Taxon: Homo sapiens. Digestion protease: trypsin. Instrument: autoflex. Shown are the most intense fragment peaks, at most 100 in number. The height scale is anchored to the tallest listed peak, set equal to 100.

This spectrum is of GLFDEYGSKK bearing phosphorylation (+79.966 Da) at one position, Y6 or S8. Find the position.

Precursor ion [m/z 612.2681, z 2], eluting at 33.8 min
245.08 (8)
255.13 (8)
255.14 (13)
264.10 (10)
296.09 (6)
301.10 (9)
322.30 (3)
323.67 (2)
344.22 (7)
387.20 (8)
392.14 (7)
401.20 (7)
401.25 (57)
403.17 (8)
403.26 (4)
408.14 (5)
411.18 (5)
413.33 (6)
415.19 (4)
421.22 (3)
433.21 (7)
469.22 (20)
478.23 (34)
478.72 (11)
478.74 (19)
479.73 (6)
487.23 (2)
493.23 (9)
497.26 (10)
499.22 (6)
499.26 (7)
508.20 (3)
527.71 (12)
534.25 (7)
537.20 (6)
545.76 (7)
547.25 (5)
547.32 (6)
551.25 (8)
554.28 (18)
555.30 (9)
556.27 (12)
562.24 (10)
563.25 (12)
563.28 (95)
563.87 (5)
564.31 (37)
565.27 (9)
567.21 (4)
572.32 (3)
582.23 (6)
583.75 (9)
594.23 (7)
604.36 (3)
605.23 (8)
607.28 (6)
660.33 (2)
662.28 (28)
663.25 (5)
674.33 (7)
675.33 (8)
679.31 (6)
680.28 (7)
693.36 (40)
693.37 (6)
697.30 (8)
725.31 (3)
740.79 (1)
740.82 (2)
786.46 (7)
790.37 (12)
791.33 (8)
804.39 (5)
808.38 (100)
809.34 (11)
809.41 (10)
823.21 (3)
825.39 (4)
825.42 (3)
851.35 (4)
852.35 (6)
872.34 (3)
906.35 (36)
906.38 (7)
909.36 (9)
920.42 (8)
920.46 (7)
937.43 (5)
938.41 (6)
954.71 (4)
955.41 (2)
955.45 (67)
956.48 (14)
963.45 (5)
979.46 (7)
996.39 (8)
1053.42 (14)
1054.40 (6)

The answer is S8, corresponding to GLFDEYGS[+79.9663]KK. Compatible with y4 at 499.22 and b6 at 725.31: S8. Not compatible: Y6.

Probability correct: 99%
Annotation:
int(DE) 245.08
y3-H3PO4 344.22
int(FDE) 392.14
y4-H3PO4 401.25
int(DEY) 408.14
b4-H2O 415.19
b4 433.21
y8-H3PO4++ 478.23
y4 499.22
a5 534.25
b5 562.24
precursor-H3PO4++ 563.28
y5-H3PO4 564.31
y9++ 583.75
y5 662.28
y6-H3PO4 693.36
b6 725.31
y6 791.33
y7-H3PO4 808.38
b8-H3PO4 851.35
y7 906.35
y8-H3PO4 955.45
b9-H3PO4 979.46
y8 1053.42